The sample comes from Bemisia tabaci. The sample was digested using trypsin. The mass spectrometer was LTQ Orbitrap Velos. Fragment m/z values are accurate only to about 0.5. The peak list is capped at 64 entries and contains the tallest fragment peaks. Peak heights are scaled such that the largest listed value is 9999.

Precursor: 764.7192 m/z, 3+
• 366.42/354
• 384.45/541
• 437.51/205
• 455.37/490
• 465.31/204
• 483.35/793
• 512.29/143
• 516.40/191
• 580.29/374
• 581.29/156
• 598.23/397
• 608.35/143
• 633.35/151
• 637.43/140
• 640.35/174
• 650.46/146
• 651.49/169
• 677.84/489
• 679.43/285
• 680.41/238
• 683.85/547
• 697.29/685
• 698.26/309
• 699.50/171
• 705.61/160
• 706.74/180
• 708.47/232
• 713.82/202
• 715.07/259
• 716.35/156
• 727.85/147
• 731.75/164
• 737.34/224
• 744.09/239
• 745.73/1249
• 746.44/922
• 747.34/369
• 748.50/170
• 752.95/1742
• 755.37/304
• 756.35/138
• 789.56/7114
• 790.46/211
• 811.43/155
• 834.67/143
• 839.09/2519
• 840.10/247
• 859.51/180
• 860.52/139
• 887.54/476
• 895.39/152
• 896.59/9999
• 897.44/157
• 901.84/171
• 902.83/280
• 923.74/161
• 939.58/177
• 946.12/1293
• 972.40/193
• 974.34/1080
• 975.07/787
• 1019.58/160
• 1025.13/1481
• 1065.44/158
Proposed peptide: ENTGVDVSPEQLGEEIHGLLR
Probability correct: 0.99
PTMs: none
Elemental formula: C97H158N28O36
Precursor error: -1.6 ppm
Cleavages seen: 8 of 20
From protein: Pseudouridine-5'-phosphatase (BEMITA_LOCUS11758, A0A9P0AJV4)
Position in protein: 62-82
Residues the ladder does not order: E1-N2, P9-E15, I16-R21
Assigned peaks:
- 708.47: y6
- 745.73: y13^2
- 789.56: y14^2
- 839.09: y15^2
- 896.59: y16^2
- 946.12: y17^2
- 974.34: y18^2
- 1025.13: y19^2